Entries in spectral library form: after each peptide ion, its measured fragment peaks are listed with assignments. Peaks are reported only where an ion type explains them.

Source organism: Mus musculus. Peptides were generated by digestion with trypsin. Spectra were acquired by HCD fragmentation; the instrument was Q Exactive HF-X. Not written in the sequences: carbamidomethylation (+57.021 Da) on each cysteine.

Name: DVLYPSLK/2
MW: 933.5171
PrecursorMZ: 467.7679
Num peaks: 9
129.102 100 y1-H2O
130.087 14 y1-NH3
136.076 24 immonium Y
147.113 21 y1
187.108 71 a2
215.103 22 b2
444.283 38 y4
607.347 15 y5
720.430 23 y6
ID confidence: 99%

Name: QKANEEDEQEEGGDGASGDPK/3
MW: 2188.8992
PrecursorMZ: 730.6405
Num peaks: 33
101.071 12 a1
102.055 30 immonium E
129.102 15 y1-H2O
226.155 9 y2-H2O
239.150 8 b2-H2O
240.099 10 internal EQ-H2O
240.133 12 b2-NH3
241.082 15 internal EE-H2O
244.166 100 y2
245.077 10 internal ED
258.108 13 internal EQ
259.091 9 internal EE
373.135 8 internal NEE
416.212 8 y4
472.705 7 b8 2+
503.248 21 y5
527.724 8 b9-H2O 2+
536.734 8 b9 2+
554.258 7 b5-NH3
592.245 8 b10-H2O 2+
592.742 12 b10-NH3 2+
601.253 9 b10 2+
631.309 26 y7
683.300 9 b6-NH3
797.343 7 b7-H2O
798.330 14 b7-NH3
803.355 19 y9
815.359 9 b7
860.376 64 y10
927.378 8 b8-NH3
944.401 12 b8
989.415 28 y11
1118.456 15 y12
ID confidence: 99%

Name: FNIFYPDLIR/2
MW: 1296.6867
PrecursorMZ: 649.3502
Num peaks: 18
120.081 60 immonium F
136.076 17 immonium Y
175.119 13 y1
200.139 8 internal NI-CO
228.135 7 internal NI
233.165 5 internal IF-CO
234.124 6 a2
245.092 15 b2-NH3
261.160 5 internal IF
262.119 100 b2
375.203 22 b3
401.289 14 y3
596.344 5 y5-NH3
613.369 50 y5
776.429 46 y6
923.493 63 y7
1036.583 21 y8
1150.613 4 y9
ID confidence: 99%